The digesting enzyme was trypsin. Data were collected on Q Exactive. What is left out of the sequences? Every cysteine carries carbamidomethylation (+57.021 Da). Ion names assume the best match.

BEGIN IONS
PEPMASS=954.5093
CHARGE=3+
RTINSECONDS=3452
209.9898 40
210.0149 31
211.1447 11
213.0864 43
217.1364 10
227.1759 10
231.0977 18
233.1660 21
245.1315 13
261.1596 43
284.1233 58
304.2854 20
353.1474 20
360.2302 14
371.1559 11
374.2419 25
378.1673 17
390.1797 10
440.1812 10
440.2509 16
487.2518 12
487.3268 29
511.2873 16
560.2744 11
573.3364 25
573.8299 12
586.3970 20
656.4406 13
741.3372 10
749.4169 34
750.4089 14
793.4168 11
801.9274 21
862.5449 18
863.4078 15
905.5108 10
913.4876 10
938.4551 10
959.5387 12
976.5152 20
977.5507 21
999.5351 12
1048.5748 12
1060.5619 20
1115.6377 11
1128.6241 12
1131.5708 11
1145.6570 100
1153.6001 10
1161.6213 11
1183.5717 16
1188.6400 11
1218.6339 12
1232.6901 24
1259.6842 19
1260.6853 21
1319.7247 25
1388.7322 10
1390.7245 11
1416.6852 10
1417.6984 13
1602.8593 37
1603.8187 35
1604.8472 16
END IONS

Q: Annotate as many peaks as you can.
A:
- 374.24: y(3)
- 487.33: y(4)
- 586.40: y(5)
- 862.54: y(7)
- 1145.66: y(10)
- 573.34: y(10)++
- 1232.69: y(11)
- 1319.72: y(12)
- 1602.86: y(15)
- 801.93: y(15)++
- 261.16: b(2)
- 360.23: b(3)
- 959.54: b(9)
- 1188.64: b(12)
- 1259.68: b(13)
- 1128.62: y(10)-NH3
- 793.42: y(15)-NH3++
- 999.54: y(20)-H2O++
- 233.17: a(2)
- 211.14: internal PL
- 213.09: internal PD
- 284.12: internal APD
- 371.16: internal PDAS
- 390.18: internal FGGQ
- 440.25: internal QPLT
- 511.29: internal PLTGAA
- 560.27: internal PADLY
- 1260.69: b(13) iso1

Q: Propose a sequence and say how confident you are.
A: LFVFGGQPLTGAAPDASSPADLYVLNLK, probability 99%